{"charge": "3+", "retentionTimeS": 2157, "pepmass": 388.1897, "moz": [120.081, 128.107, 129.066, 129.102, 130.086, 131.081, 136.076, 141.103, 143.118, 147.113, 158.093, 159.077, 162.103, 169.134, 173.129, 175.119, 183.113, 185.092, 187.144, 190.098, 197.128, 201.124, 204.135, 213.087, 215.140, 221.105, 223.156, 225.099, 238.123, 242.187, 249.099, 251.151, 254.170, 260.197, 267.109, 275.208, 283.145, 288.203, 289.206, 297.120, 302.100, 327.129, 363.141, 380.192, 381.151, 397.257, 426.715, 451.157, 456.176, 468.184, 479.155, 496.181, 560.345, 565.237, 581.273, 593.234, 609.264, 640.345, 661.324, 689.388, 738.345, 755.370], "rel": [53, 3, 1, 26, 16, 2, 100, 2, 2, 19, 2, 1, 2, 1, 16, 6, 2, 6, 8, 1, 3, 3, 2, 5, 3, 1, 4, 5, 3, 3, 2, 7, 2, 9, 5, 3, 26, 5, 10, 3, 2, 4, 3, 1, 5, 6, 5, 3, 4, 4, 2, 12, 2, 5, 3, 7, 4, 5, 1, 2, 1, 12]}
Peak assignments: y1 +K (147.113); y2 +L (260.197); y3 +H (397.257); y5 +NE (640.345); y6 +D (755.370); y7(2+) +P (426.715); y1-18 (129.102); y1-17 (130.086); y2-18 (242.187); y6-17 (738.345); a2 (283.145); int. PD-28 (185.092); int. PD (213.087); int. HL-28 (223.156); int. EH-18 (249.099); int. HL (251.151); int. EH (267.109); int. PDN (327.129); int. NEH-18 (363.141); int. EHL (380.192); int. NEH (381.151); int. PDNE (456.176); int. DNEH (496.181); int. PDNEH (593.234); immonium F (120.081); immonium Y (136.076)
Matches:
- YFPDNEHLK 99%
Mods: none
Error: +1.5 ppm
Bonds covered: 6 of 8
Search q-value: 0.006
Source protein: PpiC domain-containing protein (TDE_2526, Q73JW1)
Protein positions: 253-261
Precursor neutral mass: 1161.547 Da
Residues the ladder does not order: Y1-F2, N5-E6

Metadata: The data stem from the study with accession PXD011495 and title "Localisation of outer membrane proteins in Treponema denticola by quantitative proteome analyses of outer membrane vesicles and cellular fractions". Taxon: Treponema denticola ATCC 35405. The sample: strain: ATCC 35405. The proteins had been digested by trypsin. Fragment spectra were generated by HCD and measured on Q Exactive.